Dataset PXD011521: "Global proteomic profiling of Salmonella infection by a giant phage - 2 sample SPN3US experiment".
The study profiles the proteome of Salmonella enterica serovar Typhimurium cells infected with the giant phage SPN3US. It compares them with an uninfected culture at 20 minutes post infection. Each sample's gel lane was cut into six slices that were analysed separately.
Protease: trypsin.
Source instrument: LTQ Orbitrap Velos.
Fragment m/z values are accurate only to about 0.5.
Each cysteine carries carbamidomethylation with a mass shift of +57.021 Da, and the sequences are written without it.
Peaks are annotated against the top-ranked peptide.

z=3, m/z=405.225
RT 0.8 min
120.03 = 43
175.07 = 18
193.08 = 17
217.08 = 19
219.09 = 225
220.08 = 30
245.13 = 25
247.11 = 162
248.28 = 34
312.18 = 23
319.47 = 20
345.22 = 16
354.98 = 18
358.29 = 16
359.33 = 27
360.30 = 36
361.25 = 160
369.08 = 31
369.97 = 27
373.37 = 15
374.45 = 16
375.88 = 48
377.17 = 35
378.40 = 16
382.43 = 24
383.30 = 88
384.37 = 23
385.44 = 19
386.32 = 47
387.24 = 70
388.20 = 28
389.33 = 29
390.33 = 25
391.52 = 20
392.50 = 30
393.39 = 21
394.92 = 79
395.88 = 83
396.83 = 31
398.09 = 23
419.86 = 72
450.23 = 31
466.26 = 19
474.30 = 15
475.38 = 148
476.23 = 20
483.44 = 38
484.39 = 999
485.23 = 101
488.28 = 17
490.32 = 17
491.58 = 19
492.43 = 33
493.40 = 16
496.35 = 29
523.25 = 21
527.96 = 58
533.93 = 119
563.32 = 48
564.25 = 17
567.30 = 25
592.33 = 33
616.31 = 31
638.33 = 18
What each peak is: 312.18: y2, 383.30: y3, 496.35: y4, 567.30: y5, 419.86: y8^2+, 484.39: y9^2+, 533.93: y10^2+, 247.11: b2, 475.38: y9-18^2+, 219.09: a2, 384.37: y3 iso1
Rank 1: FVETVAALAHR (confidence 99%)
Modified residues: none | Chemical formula: C55H88N16O15 | Monoisotopic mass: 1212.6615 Da | Cleavages seen: 7 of 10 | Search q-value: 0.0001 | Measured neutral mass: 1212.653 Da